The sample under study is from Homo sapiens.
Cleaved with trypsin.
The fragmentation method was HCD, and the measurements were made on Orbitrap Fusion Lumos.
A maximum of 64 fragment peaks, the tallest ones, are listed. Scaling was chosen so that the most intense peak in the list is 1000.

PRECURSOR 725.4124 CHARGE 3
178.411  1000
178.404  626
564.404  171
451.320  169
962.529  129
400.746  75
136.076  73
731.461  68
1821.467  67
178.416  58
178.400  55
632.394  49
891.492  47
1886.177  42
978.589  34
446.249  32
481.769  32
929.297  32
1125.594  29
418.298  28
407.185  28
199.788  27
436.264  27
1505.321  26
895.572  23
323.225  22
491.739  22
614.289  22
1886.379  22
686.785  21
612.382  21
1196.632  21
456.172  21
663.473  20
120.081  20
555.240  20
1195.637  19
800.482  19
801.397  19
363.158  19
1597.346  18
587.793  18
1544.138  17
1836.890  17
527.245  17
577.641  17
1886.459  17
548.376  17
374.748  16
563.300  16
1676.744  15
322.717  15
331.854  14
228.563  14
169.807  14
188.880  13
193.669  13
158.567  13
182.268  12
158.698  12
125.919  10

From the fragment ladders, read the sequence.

The neutral mass is 2173.215 Da for the 3+ precursor at m/z 725.4124.

y series (read from the C-terminus; start 19.018, water plus a proton):
y1 451.320: +432.302 = K(+304.21)
y2 564.404: +113.084 = L/I
y3 663.473: +99.069 = V
y(n) 978.589: +315.116 = a gap that may be E + W (this step gives no order)
Interval from the last y ion to the full peptide (MH+): 1195.63 = a stretch that the mass alone does not identify

Reading the b ions from the N-terminus, with a proton (1.007) as the start:
b1 418.298: +417.291 = L/I with the terminal +304.21
b3 632.394: +214.096 = a gap that may be D + V (this step gives no order)
b4 731.461: +99.067 = V
b5 891.492: +160.031 = C(+57.02)
b6 962.529: +71.037 = A
b7 1125.594: +163.065 = Y
b8 1196.632: +71.038 = A

From these steps alone: [TMTpro]-L(214.096 Da)VC[Carbamidomethyl]AYA(315.116 Da)VLK[TMTpro]. Each L may be isoleucine.

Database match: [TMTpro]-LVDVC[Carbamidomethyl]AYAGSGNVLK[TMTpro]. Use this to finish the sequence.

- VD: calculated 214.095, observed 214.096
- GSGN: calculated 315.118, observed 315.116
Peptide mass: 2173.206 Da (calculated).

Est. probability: 0.99
Peak identities: 564.404 is y2, 451.320 is y1, 962.529 is b6, 136.076 is Imm-Y, 731.461 is b4, 632.394 is b3, 891.492 is b5, 978.589 is y7, 1125.594 is b7, 418.298 is b1, 1196.632 is b8, 663.473 is y3